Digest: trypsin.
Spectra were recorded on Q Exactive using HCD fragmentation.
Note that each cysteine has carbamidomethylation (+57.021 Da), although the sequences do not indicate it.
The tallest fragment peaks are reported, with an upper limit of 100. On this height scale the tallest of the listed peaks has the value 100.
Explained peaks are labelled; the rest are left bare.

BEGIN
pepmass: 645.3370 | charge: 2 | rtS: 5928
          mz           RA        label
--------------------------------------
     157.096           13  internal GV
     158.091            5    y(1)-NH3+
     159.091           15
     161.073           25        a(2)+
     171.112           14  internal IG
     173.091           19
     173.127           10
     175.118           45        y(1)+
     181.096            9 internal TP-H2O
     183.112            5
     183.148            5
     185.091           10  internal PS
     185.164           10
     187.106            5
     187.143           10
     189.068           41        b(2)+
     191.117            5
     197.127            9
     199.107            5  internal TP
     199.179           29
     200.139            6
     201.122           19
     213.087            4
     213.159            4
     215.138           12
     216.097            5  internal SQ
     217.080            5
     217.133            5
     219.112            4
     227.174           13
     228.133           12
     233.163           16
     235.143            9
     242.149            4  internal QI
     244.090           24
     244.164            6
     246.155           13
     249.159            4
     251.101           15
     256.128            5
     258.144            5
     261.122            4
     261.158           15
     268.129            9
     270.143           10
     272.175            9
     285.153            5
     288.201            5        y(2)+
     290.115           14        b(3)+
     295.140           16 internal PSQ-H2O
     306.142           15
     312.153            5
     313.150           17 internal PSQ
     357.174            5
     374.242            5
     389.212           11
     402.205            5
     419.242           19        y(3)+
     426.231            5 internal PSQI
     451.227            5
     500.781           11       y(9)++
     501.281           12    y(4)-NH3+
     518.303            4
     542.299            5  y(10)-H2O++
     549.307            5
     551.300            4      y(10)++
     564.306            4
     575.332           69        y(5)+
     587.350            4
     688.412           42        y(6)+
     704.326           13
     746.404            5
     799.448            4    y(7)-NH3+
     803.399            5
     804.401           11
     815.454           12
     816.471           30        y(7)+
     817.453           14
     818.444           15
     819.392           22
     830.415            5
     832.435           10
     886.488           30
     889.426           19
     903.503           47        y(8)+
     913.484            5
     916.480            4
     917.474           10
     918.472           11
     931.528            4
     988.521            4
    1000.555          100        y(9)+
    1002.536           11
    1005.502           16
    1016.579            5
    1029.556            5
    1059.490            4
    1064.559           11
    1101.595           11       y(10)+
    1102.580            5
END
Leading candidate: GMTPSQIGVMLR
Chance of being right: 99%
Molecular formula: C54H96N16O16S2
Calculated mass: 1288.6632 Da
Mass error: -2.9 ppm
Share of listed intensity explained: 46%
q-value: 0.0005
Neutral mass: 1288.659 Da
Order taken from the database: G1-M2, G8-V9